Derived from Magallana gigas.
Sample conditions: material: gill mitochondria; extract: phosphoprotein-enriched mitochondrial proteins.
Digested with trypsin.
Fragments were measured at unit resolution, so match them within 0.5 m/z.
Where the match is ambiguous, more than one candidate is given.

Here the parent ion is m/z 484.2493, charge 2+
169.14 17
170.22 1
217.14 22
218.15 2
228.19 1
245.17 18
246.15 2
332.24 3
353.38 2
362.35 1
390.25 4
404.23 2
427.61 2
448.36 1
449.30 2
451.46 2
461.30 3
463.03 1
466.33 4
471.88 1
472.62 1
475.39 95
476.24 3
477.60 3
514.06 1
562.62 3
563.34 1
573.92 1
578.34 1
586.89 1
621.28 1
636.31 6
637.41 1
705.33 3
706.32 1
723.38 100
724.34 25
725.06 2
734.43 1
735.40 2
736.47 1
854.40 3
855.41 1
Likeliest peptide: LMSFVNEK
Estimated confidence: 98%
Not ruled out: none close
Mods: none | Elemental formula: C43H70N10O13S | Calculated monoisotopic mass: 966.4845 Da | Precursor error: -0.4 ppm | Matched intensity: 82% | Precursor neutral mass: 966.484 Da | Stretches of unproven order: F4-V5, N6-K8
Peak identities:
169.14 17 unassigned
170.22 1 unassigned
217.14 22 a2
218.15 2 unassigned
228.19 1 unassigned
245.17 18 b2
246.15 2 unassigned
332.24 3 b3
353.38 2 unassigned
362.35 1 unassigned
390.25 4 y3
404.23 2 unassigned
427.61 2 unassigned
448.36 1 unassigned
449.30 2 unassigned
451.46 2 unassigned
461.30 3 b4-H2O
463.03 1 unassigned
466.33 4 unassigned
471.88 1 unassigned
472.62 1 unassigned
475.39 95 precursor-H2O²⁺
476.24 3 unassigned
477.60 3 unassigned
514.06 1 unassigned
562.62 3 unassigned
563.34 1 unassigned
573.92 1 unassigned
578.34 1 unassigned
586.89 1 unassigned
621.28 1 unassigned
636.31 6 y5
637.41 1 y5+i
705.33 3 y6-H2O
706.32 1 unassigned
723.38 100 y6
724.34 25 y6+i
725.06 2 unassigned
734.43 1 unassigned
735.40 2 unassigned
736.47 1 unassigned
854.40 3 y7
855.41 1 y7+i